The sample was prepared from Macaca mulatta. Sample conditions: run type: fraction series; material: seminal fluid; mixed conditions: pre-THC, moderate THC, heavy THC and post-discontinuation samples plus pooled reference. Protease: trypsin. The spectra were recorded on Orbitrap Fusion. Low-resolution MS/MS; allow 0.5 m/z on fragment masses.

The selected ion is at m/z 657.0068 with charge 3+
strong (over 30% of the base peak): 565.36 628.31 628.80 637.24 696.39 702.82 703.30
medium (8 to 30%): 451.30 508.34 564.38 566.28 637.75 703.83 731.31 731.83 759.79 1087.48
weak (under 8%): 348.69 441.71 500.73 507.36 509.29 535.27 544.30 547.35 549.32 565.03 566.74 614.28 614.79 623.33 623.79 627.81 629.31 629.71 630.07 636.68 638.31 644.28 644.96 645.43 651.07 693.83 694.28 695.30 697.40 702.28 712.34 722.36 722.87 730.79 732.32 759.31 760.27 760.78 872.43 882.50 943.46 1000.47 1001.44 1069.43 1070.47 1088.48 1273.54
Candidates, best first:
* [TMTpro]-FM[Oxidation]LC[Carbamidomethyl]AGSWMGGK[TMTpro] - 99%
Formula: C75[13C]14H139N17[15N]4O22S3
Intensity explained: 69%
Backbone bonds with an ion: 9 of 11
Order not shown by the fragments: F1-L3
Marked peaks:
mz,ion
348.69,y(4)++
441.71,y(5)++
451.30,y(1)+
500.73,b(6)++
508.34,y(2)+
509.29,y(2)+ isotope
535.27,b(7)-H2O++
544.30,b(7)++
547.35,y(3)-H2O+
565.36,y(3)+
566.28,y(3)+ isotope
628.31,b(8)-H2O++
637.24,b(8)++
693.83,b(9)-H2O++
696.39,y(4)+
697.40,y(4)+ isotope
702.82,b(9)++
712.34,b(3)+
722.36,b(10)-H2O++
731.31,b(10)++
759.79,b(11)++ or y(11)++
872.43,b(4)+
882.50,y(5)+
943.46,b(5)+
1000.47,b(6)+
1001.44,b(6)+ isotope
1087.48,b(7)+
1088.48,b(7)+ isotope
1273.54,b(8)+